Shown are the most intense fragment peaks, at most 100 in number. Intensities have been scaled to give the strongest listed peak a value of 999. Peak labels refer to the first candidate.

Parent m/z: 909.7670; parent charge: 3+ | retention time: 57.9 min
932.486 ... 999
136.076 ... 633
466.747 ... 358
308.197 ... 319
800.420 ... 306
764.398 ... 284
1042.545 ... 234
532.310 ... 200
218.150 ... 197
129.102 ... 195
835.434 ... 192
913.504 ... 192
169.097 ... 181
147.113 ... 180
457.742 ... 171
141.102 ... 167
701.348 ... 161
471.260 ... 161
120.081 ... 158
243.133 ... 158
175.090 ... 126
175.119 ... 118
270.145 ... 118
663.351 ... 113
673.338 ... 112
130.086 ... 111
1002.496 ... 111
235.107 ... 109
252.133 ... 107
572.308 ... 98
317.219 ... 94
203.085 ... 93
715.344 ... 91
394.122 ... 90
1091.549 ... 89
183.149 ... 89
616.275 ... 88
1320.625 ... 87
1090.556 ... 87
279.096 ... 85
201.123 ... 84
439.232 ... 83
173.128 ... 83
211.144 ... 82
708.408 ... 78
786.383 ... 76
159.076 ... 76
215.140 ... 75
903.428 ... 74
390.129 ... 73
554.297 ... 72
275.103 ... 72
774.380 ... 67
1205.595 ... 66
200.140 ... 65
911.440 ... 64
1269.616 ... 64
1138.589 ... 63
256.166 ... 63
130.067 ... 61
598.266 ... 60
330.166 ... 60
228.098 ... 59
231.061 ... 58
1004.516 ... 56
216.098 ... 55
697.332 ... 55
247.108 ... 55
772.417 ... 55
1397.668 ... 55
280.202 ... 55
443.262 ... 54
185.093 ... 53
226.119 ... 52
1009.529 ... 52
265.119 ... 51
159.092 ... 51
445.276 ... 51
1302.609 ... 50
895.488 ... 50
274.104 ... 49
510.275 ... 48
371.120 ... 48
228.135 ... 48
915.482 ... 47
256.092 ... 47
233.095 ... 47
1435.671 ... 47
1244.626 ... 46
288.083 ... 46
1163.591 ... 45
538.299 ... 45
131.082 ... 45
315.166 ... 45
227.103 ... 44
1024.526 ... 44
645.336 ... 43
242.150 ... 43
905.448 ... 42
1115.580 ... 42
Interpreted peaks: 147.113 = y1 +K; 218.150 = y2 +A; 317.219 = y3 +V; 445.276 = y4 +Q; 532.310 = y5 +S; 663.351 = y6 +M; 764.398 = y7 +T; 835.434 = y8 +A; 932.486 = y9 +P; 466.747 = y9^2+; 1090.556 = y11 +GT; 203.085 = b2 +MA; 510.275 = b5 +PPI; 673.338 = b6 +Y; 774.380 = b7 +T; 903.428 = b8 +E; 1002.496 = b9 +V; 1115.580 = b10 +L; 1244.626 = b11 +E; 129.102 = y1-H2O; 130.086 = y1-NH3; 200.140 = y2-H2O; 201.123 = y2-NH3; 645.336 = y6-H2O; 457.742 = y9-H2O^2+; 1302.609 = y13-H2O; 175.090 = a2; 131.082 = GT-CO internal; 141.102 = AP-CO internal; 159.076 = GT internal; 169.097 = AP internal; 183.149 = PI-CO internal; 211.144 = PI internal; 215.140 = LE-CO internal; 216.098 = SQ internal; 228.135 = QV internal; 231.061 = DD internal; 233.095 = TM internal; 243.133 = LE internal; 247.108 = YT-H2O internal; 252.133 = TPA-H2O internal; 256.092 = DGT-H2O internal; 265.119 = YT internal; 270.145 = TPA internal; 274.104 = DGT internal; 279.096 = YD internal; 288.083 = DDG internal; 308.197 = PPI internal; 315.166 = SQV internal; 330.166 = TEV internal; 394.122 = YDD internal; 471.260 = PPIY internal; 572.308 = PPIYT internal; 616.275 = PATMSQ internal; 701.348 = PPIYTE internal; 136.076 = imm Y
Rank 1: MAPPIYTEVLEYDDGTPATMSQVAK
P(correct): 0.99
Other contenders: none in contention
Molecular formula: C120H187N27O41S2
Monoisotopic mass: 2726.2819 Da
Error: -1.0 ppm
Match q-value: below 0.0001
Source protein: Cytochrome c1, heme protein, mitochondrial (Cyc1, Q9D0M3)
Order not fixed by the main ion series: M1-A2, P3-I5, Y12-D14, G15-T16

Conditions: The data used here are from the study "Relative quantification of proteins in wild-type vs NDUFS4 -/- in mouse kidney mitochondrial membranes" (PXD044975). The sample was obtained from Mus musculus. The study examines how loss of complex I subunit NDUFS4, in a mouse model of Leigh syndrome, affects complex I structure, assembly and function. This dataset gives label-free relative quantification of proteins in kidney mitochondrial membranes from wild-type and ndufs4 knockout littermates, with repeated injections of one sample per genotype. Sample details: material: kidney mitochondrial membranes; genotype: wild type; health: healthy; time: age 4-5 weeks. Protein digestion was performed with trypsin. MS2 spectra: HCD, acquired on Q Exactive HF.